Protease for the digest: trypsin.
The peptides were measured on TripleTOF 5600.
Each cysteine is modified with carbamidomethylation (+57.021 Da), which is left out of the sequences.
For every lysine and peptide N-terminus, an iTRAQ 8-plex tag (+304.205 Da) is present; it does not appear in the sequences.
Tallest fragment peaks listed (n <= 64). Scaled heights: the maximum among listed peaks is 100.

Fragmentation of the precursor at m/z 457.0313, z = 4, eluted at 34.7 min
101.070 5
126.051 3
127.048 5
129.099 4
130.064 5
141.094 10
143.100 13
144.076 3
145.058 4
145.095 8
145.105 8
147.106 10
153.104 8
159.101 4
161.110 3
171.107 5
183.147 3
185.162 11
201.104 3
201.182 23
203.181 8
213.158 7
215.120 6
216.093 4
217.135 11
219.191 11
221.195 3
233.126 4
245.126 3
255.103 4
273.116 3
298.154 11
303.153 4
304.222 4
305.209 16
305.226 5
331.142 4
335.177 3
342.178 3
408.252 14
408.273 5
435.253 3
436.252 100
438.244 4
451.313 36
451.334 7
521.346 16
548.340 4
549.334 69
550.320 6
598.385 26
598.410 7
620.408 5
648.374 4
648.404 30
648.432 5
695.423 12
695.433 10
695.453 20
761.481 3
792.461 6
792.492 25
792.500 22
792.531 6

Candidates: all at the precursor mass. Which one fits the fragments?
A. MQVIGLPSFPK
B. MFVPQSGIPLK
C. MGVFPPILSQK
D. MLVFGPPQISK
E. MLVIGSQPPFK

E, sequence MLVIGSQPPFK.

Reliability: 99%
Identified fragments:
| m/z | ion |
|---|---|
| 436.25 | b1 |
| 549.33 | b2 |
| 451.31 | y1 |
| 648.40 | b3 |
| 598.39 | y2 |
| 792.49 | y4 |
| 521.35 | a2 |
| 408.25 | a1 |
| 695.42 | y10++ |
| 217.14 | int(PF-CO) |
| 695.43 | y3 |
| 213.16 | int(LV) |
| 101.07 | Imm-Q |
| 620.41 | a3 |
| 342.18 | int(PPF) |
| 245.13 | int(PF) |
| 273.12 | int(GSQ) |
| 761.48 | b4 |